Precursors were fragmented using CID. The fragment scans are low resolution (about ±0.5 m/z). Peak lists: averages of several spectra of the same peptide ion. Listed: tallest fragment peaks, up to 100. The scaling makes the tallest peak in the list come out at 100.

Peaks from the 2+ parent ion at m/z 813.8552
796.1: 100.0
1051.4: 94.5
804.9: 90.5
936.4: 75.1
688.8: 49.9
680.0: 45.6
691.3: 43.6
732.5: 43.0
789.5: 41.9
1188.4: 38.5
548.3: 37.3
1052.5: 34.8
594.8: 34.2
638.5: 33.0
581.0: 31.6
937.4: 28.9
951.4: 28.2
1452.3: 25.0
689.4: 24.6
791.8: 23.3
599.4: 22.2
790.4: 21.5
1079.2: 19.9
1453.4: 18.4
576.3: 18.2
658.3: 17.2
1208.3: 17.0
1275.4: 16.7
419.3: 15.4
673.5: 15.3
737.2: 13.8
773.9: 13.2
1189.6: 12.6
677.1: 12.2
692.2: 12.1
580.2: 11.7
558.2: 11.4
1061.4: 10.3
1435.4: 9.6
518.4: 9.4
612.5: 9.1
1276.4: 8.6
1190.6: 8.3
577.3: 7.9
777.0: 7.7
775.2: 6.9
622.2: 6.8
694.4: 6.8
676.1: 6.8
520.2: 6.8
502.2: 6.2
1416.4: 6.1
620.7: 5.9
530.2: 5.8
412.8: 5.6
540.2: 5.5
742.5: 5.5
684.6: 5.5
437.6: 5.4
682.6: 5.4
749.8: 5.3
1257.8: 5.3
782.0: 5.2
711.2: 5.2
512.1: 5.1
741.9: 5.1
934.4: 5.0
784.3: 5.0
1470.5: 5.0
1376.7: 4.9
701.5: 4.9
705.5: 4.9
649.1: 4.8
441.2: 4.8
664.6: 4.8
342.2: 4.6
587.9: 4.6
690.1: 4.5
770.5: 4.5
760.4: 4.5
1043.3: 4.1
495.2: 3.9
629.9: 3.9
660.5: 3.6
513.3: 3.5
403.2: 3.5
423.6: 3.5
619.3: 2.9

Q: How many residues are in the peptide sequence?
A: A total of 13 residues.

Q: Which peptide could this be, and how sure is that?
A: YSTSHDFLQEEDR
Chance of being right: 99%

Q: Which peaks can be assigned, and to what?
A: 419.3 = y3; 530.2 = y4-H2O; 548.3 = y4; 558.2 = b5-H2O; 576.3 = b5; 577.3 = b5 M+1; 594.8 = y9++; 638.5 = y10++; 658.3 = y5-H2O; 676.1 = y5; 688.8 = y11++; 691.3 = b6; 692.2 = b6 M+1; 732.5 = y12++; 789.5 = y6; 790.4 = y6 M+1; 804.9 = p-H2O++; 936.4 = y7; 937.4 = y7 M+1; 951.4 = b8; 1051.4 = y8; 1052.5 = y8 M+1; 1061.4 = b9-H2O; 1188.4 = y9; 1189.6 = y9 M+1; 1208.3 = b10; 1275.4 = y10; 1276.4 = y10 M+1; 1376.7 = y11; 1435.4 = b12-NH3

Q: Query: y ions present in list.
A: y3, y4, y5, y6, y7, y8, y9, y10, y11 and y12.

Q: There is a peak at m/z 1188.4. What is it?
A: m/z 1188.4 is assigned as y9, that is, the last 9 residues (HDFLQEEDR), charge 1+.